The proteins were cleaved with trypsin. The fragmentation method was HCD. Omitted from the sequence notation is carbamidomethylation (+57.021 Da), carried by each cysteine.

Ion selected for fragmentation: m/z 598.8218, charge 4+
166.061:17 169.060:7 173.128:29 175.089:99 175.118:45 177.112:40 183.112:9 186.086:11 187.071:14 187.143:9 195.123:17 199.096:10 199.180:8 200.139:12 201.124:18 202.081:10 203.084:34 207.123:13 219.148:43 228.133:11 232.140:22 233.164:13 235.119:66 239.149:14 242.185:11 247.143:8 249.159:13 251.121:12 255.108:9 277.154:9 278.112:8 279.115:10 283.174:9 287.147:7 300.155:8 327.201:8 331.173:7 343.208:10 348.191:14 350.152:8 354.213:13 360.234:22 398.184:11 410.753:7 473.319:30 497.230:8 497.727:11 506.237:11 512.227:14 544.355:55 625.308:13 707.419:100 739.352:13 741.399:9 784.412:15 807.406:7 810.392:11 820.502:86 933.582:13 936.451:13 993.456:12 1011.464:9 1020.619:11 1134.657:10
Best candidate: AMFVPHYNLNANSIIYALKGR [0.50]; or AMFVPHYNLNANSILYALKGR [0.50]
Mass alone cannot separate the I and L versions.
Matched peaks, taking the likeliest candidate: 707.419 = y6, 175.089 = a2, 820.502 = y7, 235.119 = int. PH, 544.355 = y5, 175.118 = y1, 219.148 = int. FV-CO, 203.084 = b2, 473.319 = y4, 173.128 = int. SI-CO, 232.140 = y2, 360.234 = y3, 201.124 = int. SI, 512.227 = int. PHYN, 348.191 = int. IYA, 739.352 = int. PHYNLN, 354.213 = y6++, 207.123 = int. PH-CO, 249.159 = int. IY-CO, 933.582 = y8, 625.308 = int. PHYNL, 251.121 = int. MF-CO, 200.139 = int. NL-CO, 398.184 = int. PHY, 228.133 = int. NL, 186.086 = int. NA, 1020.619 = y9, 242.185 = int. LK, 343.208 = y3-NH3, 1134.657 = y10, 202.081 = int. NS, 279.115 = int. MF, 183.112 = int. SI-H2O, 277.154 = int. IY, 247.143 = int. FV, 278.112 = int. YN, 350.152 = b3, 410.753 = y7++